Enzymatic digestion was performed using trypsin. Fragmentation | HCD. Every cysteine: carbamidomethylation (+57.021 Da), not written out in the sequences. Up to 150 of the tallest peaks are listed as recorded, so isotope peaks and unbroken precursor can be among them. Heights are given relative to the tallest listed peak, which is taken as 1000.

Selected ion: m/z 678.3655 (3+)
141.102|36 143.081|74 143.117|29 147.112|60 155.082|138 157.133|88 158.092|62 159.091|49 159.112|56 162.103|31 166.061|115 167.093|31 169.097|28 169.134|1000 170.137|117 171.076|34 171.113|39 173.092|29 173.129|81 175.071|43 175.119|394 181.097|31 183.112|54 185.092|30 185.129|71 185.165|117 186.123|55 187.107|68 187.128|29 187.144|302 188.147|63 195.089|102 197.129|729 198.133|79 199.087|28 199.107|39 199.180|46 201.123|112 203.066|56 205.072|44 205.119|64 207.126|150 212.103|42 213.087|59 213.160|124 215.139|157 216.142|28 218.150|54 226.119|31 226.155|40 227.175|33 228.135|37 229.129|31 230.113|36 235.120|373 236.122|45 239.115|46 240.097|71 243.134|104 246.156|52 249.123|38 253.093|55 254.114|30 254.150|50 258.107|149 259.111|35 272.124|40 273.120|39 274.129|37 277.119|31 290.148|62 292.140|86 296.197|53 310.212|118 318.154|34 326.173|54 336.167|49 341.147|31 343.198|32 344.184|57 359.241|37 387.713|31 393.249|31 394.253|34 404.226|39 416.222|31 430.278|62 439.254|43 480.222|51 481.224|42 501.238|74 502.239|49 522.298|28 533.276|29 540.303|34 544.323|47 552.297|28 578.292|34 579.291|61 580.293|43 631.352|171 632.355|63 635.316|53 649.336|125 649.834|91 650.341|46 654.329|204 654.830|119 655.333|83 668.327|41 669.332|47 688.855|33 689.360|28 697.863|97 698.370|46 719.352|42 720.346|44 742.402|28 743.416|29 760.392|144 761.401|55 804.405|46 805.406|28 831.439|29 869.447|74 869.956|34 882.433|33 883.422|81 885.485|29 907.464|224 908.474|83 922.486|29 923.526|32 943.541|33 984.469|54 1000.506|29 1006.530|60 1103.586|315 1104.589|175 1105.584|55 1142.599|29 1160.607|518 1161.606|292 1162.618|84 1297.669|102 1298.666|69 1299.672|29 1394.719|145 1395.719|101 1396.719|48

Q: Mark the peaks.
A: 175.119 (y1 +R), 246.156 (y2 +A), 359.241 (y3 +I), 430.278 (y4 +A), 544.323 (y5 +N), 631.352 (y6 +S), 760.392 (y7 +E), 907.464 (y8 +F), 1006.530 (y9 +V), 1103.586 (y10 +P), 552.297 (y10(2+)), 1160.607 (y11 +G), 1297.669 (y12 +H), 649.336 (y12(2+)), 1394.719 (y13 +P), 697.863 (y13(2+)), 869.447 (y16(2+) +LET), 197.129 (b2 +VP), 296.197 (b3 +V), 158.092 (y1-17), 229.129 (y2-17), 207.126 (y4-17(2+)), 1142.599 (y11-18), 688.855 (y13-18(2+)), 169.134 (a2), 155.082 (internal GP), 157.133 (internal AI-28), 167.093 (internal HG-28), 171.113 (internal TP-28), 181.097 (internal TP-18), 185.129 (internal AI), 185.165 (internal VL-28), 195.089 (internal HG), 199.107 (internal TP), 213.160 (internal VL), 215.139 (internal LE-28), 235.120 (internal PH), 243.134 (internal LE), 249.123 (internal FE-28), 254.150 (internal GPV), 273.120 (internal SNA), 277.119 (internal FE), 292.140 (internal PHG), 310.212 (internal PVL), 318.154 (internal TPH-18), 326.173 (internal LET-18), 336.167 (internal TPH), 344.184 (internal LET), 439.254 (internal PVLE), 540.303 (internal PVLET), 170.137 (a2 isotope), 198.133 (b2 isotope), 216.142 (internal LE-28 isotope), 236.122 (internal PH isotope), 632.355 (y6 isotope), 649.834 (y12(2+) isotope), 650.341 (y12(2+) 2nd isotope), 689.360 (y13-18(2+) isotope), 698.370 (y13(2+) isotope), 761.401 (y7 isotope), 869.956 (y16(2+) isotope), 908.474 (y8 isotope), 1104.589 (y10 isotope), 1105.584 (y10 2nd isotope), 1161.606 (y11 isotope), 1162.618 (y11 2nd isotope), 1298.666 (y12 isotope), 1299.672 (y12 2nd isotope), 1395.719 (y13 isotope), 1396.719 (y13 2nd isotope)

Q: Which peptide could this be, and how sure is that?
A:
1. VPVLETPHGPVFESNAIAR (confidence 99%)

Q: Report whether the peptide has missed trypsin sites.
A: None were missed.

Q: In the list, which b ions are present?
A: b2 and b3.